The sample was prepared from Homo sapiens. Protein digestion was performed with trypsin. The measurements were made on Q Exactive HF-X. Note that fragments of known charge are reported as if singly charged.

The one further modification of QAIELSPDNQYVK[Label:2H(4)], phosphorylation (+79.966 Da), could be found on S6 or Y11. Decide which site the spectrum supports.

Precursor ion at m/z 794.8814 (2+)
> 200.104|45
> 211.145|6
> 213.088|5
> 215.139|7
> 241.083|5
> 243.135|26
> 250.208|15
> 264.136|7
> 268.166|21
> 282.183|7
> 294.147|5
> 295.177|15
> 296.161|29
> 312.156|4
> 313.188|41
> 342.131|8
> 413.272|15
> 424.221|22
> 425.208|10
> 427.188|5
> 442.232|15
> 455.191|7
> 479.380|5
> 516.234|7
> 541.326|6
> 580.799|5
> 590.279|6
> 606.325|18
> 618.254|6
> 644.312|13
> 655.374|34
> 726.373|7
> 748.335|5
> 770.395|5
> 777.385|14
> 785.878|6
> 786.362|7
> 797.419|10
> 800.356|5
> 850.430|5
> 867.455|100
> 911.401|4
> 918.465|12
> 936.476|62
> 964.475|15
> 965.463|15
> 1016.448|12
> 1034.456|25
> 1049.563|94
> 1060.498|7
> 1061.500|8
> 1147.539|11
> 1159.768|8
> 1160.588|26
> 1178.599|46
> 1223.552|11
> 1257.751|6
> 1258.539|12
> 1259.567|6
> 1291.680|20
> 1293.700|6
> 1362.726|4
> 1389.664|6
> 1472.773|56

y3 at 413.272, y5 at 655.374 and y7 at 867.455 can be explained by S6 but not by Y11. The answer is S6, corresponding to QAIELS[Phospho]PDNQYVK[Label:2H(4)].

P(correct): 99%
Peak annotations:
b2 200.10
internal PD 213.09
internal IE-CO 215.14
internal IE 243.14
y2 250.21
b3-H2O 295.18
b3-NH3 296.16
b3 313.19
y3 413.27
b4-H2O 424.22
b4-NH3 425.21
b4 442.23
internal PDNQ 455.19
y4 541.33
internal PDNQY 618.25
y5 655.37
y6 770.40
precursor-H2O++ 785.88
y7-NH3 850.43
y7 867.46
y8-H3PO4 936.48
y8-H2O 1016.45
y8 1034.46
y9-H3PO4 1049.56
y9 1147.54
y10-H3PO4 1178.60
y11-H3PO4 1291.68
y12-H3PO4 1362.73
y11 1389.66